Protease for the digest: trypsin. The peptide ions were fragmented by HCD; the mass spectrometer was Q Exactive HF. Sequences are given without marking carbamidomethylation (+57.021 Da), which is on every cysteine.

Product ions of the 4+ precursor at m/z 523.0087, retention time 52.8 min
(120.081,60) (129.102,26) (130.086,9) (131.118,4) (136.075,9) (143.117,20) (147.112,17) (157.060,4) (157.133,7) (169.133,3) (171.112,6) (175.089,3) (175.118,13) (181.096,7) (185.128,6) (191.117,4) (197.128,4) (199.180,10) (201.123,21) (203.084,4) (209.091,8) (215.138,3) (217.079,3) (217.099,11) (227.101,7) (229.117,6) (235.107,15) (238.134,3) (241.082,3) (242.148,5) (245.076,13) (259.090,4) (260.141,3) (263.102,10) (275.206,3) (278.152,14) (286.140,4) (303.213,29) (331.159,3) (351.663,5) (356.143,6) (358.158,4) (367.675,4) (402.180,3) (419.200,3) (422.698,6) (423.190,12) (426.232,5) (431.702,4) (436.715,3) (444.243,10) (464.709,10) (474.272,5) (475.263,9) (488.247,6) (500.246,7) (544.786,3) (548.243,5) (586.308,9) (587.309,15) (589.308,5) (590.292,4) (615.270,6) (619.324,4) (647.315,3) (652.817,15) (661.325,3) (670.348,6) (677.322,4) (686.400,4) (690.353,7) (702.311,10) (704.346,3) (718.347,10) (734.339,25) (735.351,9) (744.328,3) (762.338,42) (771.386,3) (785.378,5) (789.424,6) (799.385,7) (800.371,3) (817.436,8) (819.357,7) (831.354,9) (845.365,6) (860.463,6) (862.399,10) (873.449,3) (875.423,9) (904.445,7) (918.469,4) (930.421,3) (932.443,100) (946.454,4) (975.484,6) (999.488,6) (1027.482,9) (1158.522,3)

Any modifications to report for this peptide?
Yes. To be listed: deamidation on N15.

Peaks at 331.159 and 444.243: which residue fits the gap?
For a gap of 113.084, the match is leucine or isoleucine (L/I), with residue mass 113.084.

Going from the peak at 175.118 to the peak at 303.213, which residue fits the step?
For a gap of 128.095, the match is lysine (K), with residue mass 128.095.

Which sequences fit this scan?
SDKLPEEMALLQGSN(+0.98)GDKR, probability 0.95

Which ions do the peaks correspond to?
y1 (175.118), y4(2+) (238.134), y2 (303.213), b3 (331.159), y7(2+) (367.675), y8-H2O(2+) (422.698), y8-NH3(2+) (423.190), b4-H2O (426.232), y8(2+) (431.702), b4 (444.243), y4 (475.263), y9(2+) (488.247), y10(2+) (544.786), y5 (590.292), y6 (677.322), y7 (734.339), a7 (771.386), b7 (799.385), y8-NH3 (845.365), y8 (862.399), b8 (930.421), y9 (975.484)

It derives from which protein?
Cell surface glycoprotein MUC18 (Mcam, Q8R2Y2), residues 616 to 634.

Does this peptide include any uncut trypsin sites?
Cleavage did not occur after K3 and K18; the total is 2.

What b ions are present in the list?
b3, b4, b7 and b8.

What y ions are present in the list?
y1, y2, y4, y5, y6, y7, y8, y9 and y10.